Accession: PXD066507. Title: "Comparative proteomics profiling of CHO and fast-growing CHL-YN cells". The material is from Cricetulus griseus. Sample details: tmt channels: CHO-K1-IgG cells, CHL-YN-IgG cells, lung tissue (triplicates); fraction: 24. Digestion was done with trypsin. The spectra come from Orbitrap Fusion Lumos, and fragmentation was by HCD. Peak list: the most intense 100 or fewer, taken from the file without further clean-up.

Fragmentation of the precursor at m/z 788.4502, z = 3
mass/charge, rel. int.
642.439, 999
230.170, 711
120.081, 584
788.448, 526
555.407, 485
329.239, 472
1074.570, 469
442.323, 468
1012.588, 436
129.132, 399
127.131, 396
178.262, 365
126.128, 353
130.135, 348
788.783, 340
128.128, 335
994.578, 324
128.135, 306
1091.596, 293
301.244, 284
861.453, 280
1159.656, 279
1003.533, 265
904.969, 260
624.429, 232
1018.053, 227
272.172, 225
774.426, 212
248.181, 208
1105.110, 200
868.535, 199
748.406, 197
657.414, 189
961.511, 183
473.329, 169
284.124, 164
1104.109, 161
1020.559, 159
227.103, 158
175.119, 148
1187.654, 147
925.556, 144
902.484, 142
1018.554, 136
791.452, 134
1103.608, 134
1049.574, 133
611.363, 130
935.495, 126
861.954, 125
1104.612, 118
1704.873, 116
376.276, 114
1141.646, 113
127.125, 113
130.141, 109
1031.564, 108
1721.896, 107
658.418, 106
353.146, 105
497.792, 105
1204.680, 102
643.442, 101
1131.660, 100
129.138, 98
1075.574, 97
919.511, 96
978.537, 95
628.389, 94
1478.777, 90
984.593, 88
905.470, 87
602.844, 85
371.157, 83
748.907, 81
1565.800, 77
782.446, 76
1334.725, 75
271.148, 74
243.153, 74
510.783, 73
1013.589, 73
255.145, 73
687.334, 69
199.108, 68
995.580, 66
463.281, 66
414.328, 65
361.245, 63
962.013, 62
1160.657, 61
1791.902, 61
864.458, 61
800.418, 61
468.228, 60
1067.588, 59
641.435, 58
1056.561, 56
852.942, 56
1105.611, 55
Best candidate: [+229.1629]-VILSPEGSFIATQYSLRPR
Reliability: 0.99
Mods: a TMT 6/10/11-plex tag on the N-terminus
Matched intensity: 82%
Backbone bonds with an ion: 15 of 18
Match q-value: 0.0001
From protein: Delta(14)-sterol reductase LBR (Lbr, G3GRA0)
Residues: 156-174
Species: Cricetulus griseus
Precursor neutral mass: 2362.329 Da
What each peak is: y1 (175.12), y2 (272.17), y5 (628.39), y6 (791.45), y7 (919.51), y8 (1020.56), y8++ (510.78), y9 (1091.60), y10 (1204.68), y10++ (602.84), y13++ (748.41), y15 (1721.90), y15++ (861.45), y16++ (904.97), y17++ (961.51), y18++ (1018.05), b1 (329.24), b2 (442.32), b3 (555.41), b4 (642.44), b6 (868.54), b7 (925.56), b8 (1012.59), b9 (1159.66), y2-NH3 (255.15), y5-NH3 (611.36), y6-NH3 (774.43), y7-NH3 (902.48), y8-NH3 (1003.53), y9-NH3 (1074.57), y10-NH3 (1187.65), y11-NH3 (1334.73), y13-NH3 (1478.78), y15-NH3 (1704.87), y15-NH3++ (852.94), y16-NH3 (1791.90), b4-H2O (624.43), b8-H2O (994.58), b9-H2O (1141.65), a1 (301.24), a2 (414.33), a8 (984.59), a9 (1131.66), precursor-H2O+++ (782.45), precursor+++ (788.45), int. PE-CO (199.11), int. PE (227.10), int. PEG (284.12), int. SPEG (371.16), imm. F (120.08), tag ion (230.17), reporter ion (126.13), reporter ion (127.13), reporter ion (127.13), reporter ion (128.13), reporter ion (128.14), reporter ion (129.13), reporter ion (129.14), reporter ion (130.14), reporter ion (130.14), b4 isotope (643.44), y13++ isotope (748.91), precursor+++ isotope (788.78), y15++ isotope (861.95), y16++ isotope (905.47), y17++ isotope (962.01), b8-H2O isotope (995.58), b8 isotope (1013.59), y18++ isotope (1018.55), y9-NH3 isotope (1075.57), b9 isotope (1160.66)